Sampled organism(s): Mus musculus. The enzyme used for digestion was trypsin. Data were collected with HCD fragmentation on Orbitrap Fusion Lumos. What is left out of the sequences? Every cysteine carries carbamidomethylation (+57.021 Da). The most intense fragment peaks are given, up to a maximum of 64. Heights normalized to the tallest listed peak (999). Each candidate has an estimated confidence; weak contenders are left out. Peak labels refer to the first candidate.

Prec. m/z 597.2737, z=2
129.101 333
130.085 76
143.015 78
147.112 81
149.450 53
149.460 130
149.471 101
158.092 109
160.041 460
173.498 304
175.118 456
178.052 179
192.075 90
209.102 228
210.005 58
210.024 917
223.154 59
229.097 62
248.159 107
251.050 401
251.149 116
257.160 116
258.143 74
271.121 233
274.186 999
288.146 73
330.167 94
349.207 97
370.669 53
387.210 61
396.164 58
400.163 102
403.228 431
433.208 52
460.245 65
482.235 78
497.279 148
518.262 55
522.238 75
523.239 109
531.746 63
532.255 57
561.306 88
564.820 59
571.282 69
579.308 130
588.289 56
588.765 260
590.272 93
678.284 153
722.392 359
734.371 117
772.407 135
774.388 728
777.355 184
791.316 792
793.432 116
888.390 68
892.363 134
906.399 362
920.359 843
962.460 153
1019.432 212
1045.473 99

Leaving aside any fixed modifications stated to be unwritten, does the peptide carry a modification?
No modification to report.

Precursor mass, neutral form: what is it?
A neutral mass of 1192.533 Da follows from (m/z − 1.00728) × 2.

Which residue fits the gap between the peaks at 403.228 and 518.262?
The gap comes to 115.034. The residue that fits is aspartate (D), residue mass 115.027.

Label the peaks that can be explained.
- 175.118: y1 +R
- 274.186: y2 +V
- 403.228: y3 +E
- 518.262: y4 +D
- 678.284: y5 +C
- 777.355: y6 +V
- 906.399: y7 +E
- 531.746: y8²⁺ +R
- 288.146: b2 +MR
- 791.316: b6
- 396.164: b6²⁺
- 920.359: b7 +E
- 1019.432: b8 +V
- 158.092: y1-NH3
- 257.160: y2-NH3
- 888.390: y7-H2O
- 1045.473: y8-NH3
- 523.239: y8-NH3²⁺
- 271.121: b2-NH3
- 400.163: b3-NH3
- 892.363: a7
- 588.765: p-NH3²⁺

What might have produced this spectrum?
MREVCDEVR (confidence 99%)

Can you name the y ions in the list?
y1, y2, y3, y4, y5, y6, y7 and y8.

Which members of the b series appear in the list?
b2, b6, b7 and b8.

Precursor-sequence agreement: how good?
Theory gives m/z 597.2737; the error is then 0.0 ppm.

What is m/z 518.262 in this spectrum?
At m/z 518.262 the ion is y4, which denotes the last 4 residues (DEVR), charge 1+.